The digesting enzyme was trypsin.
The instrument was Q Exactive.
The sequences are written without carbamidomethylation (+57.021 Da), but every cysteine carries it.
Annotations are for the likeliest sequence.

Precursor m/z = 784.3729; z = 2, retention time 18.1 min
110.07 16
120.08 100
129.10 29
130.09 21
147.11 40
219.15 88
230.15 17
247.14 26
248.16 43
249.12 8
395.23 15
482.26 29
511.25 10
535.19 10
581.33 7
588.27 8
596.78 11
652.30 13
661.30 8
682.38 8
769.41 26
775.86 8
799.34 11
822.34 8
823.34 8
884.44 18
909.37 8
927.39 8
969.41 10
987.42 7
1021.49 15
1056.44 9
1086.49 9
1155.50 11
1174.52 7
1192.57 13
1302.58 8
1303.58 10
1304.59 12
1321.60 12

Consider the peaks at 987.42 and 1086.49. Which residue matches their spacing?
The separation is 99.07, consistent with valine (V) at residue mass 99.07.

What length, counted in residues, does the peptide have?
Its length is 14 residues.

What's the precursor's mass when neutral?
The calculation (m/z − 1.00728) × 2 returns 1566.731 Da.

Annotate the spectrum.
immonium F 120.08, a2 219.15, y2 248.16, y1 147.11, y1-H2O 129.10, y4 482.26, b2 247.14, y7 769.41, y1-NH3 130.09, y8 884.44, y2-H2O 230.15, immonium H 110.07, y9 1021.49, y3 395.23, y11 1192.57, y12-H2O++ 652.30, y12-NH3 1304.59, y12 1321.60, y11++ 596.78, b11-H2O 1155.50, b7 799.34, y9++ 511.25, b12-H2O isotope 1303.58, b9-H2O 969.41, b10 1086.49, y11-NH3++ 588.27, b12-H2O 1302.58, y12++ 661.30, internal-FT 249.12, prec-NH3++ 775.86, y6 682.38, y5 581.33, b9 987.42

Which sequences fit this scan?
FVEGNHDSTVSFTK
Posterior probability: 0.99
Close rivals: none found

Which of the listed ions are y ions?
y1, y2, y3, y4, y5, y6, y7, y8, y9, y11 and y12.

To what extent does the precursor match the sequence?
Calculated m/z 784.3730 implies an error of -0.1 ppm.

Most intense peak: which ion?
Peak m/z 120.08 -> immonium F: the immonium ion of phenylalanine.

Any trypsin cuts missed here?
None present.